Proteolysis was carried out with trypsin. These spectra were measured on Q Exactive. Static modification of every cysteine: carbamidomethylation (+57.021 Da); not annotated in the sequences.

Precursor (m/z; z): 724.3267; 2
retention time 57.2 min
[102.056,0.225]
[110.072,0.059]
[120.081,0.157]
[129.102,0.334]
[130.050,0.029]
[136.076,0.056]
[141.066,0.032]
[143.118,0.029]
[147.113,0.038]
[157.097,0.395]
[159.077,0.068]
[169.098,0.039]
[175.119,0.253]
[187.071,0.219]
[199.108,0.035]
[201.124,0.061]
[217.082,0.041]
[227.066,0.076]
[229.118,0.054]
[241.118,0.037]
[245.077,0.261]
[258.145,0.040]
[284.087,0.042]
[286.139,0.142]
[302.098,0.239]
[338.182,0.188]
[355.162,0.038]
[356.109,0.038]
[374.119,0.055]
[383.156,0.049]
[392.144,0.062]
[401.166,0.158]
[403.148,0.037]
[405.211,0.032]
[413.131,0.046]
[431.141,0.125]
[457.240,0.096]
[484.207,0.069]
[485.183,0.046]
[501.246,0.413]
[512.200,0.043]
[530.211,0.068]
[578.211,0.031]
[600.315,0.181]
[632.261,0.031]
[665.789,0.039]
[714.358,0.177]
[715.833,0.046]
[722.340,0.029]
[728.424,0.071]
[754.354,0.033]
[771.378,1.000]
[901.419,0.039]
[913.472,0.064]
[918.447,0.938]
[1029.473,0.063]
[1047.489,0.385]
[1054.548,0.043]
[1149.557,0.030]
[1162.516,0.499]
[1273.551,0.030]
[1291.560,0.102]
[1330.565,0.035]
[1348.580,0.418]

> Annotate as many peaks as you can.
175.119 = y(1) | 338.182 = y(2) | 501.246 = y(3) | 600.315 = y(4) | 714.358 = y(5) | 771.378 = y(6) | 918.447 = y(7) | 1047.489 = y(8) | 1162.516 = y(9) | 1291.560 = y(10) | 1348.580 = y(11) | 157.097 = b(2) | 286.139 = b(3) | 401.166 = b(4) | 530.211 = b(5) | 754.354 = y(6)-NH3 | 901.419 = y(7)-NH3 | 1029.473 = y(8)-H2O | 1330.565 = y(11)-H2O | 665.789 = y(11)-H2O²⁺ | 383.156 = b(4)-H2O | 512.200 = b(5)-H2O | 129.102 = a(2) | 258.145 = a(3) | 159.077 = internal-GE-CO | 187.071 = internal-GE | 217.082 = internal-ED-CO | 227.066 = internal-ED-H2O | 245.077 = internal-ED | 284.087 = internal-GED-H2O | 302.098 = internal-GED | 356.109 = internal-EDE-H2O | 374.119 = internal-EDE | 392.144 = internal-DEF | 431.141 = internal-GEDE | 102.056 = imm. E | 120.081 = imm. F | 136.076 = imm. Y

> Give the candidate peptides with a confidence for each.
VGEDEFGNVYYR - 99%

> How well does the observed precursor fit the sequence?
The calculated m/z comes out at 724.3281, for an error of -1.9 ppm.

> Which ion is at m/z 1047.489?
The peak at m/z 1047.489 is assigned to y(8), which represents the last 8 residues (EFGNVYYR), charge 1+.

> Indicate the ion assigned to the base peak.
At m/z 771.378: y(6), corresponding to the last 6 residues (GNVYYR), charge 1+.

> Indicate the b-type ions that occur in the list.
b2, b3, b4 and b5.